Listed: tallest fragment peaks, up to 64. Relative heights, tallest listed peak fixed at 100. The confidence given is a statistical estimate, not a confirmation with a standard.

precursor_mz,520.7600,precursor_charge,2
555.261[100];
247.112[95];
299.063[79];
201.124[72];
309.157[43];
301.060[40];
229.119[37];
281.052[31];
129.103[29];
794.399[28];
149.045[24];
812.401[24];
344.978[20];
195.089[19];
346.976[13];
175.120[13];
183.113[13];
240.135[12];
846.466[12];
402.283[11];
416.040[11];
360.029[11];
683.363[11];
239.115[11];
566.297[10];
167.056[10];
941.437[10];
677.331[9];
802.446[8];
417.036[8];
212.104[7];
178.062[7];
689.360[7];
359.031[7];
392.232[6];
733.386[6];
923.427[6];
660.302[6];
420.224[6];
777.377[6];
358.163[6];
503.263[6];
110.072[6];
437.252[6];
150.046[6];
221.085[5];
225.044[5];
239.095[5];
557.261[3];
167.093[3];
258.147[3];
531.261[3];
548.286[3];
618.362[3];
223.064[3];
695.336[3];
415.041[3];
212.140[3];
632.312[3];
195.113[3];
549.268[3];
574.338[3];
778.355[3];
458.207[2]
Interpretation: VEEKPPNPM [99%]
Mods: none | Molecular formula: C45H73N11O15S | Calculated monoisotopic mass: 1039.5008 Da | Explained intensity: 48% | Backbone bonds with an ion: 6 of 8 | Observed mass: 1039.505 Da
Ion assignments:
555.261[100] "y5";
247.112[95] "y2";
299.063[79] "n/a";
201.124[72] "a2";
309.157[43] "int PPN";
301.060[40] "n/a";
229.119[37] "b2";
281.052[31] "n/a";
129.103[29] "n/a";
794.399[28] "b7";
149.045[24] "n/a";
812.401[24] "y7";
344.978[20] "n/a";
195.089[19] "n/a";
346.976[13] "n/a";
175.120[13] "n/a";
183.113[13] "n/a";
240.135[12] "int EK-H2O";
846.466[12] "n/a";
402.283[11] "n/a";
416.040[11] "n/a";
360.029[11] "n/a";
683.363[11] "y6";
239.115[11] "n/a";
566.297[10] "n/a";
167.056[10] "n/a";
941.437[10] "y8";
677.331[9] "n/a";
802.446[8] "n/a";
417.036[8] "n/a";
212.104[7] "int PN";
178.062[7] "n/a";
689.360[7] "n/a";
359.031[7] "n/a";
392.232[6] "n/a";
733.386[6] "n/a";
923.427[6] "y8-H2O";
660.302[6] "n/a";
420.224[6] "n/a";
777.377[6] "b7-NH3";
358.163[6] "b3";
503.263[6] "n/a";
110.072[6] "n/a";
437.252[6] "int KPPN";
150.046[6] "n/a";
221.085[5] "n/a";
225.044[5] "n/a";
239.095[5] "n/a";
557.261[3] "n/a";
167.093[3] "n/a";
258.147[3] "int EK";
531.261[3] "n/a";
548.286[3] "n/a";
618.362[3] "n/a";
223.064[3] "n/a";
695.336[3] "n/a";
415.041[3] "n/a";
212.140[3] "n/a";
632.312[3] "n/a";
195.113[3] "int PP";
549.268[3] "n/a";
574.338[3] "n/a";
778.355[3] "n/a";
458.207[2] "y4"

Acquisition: Species sampled: Homo sapiens. The method of fragmentation was HCD.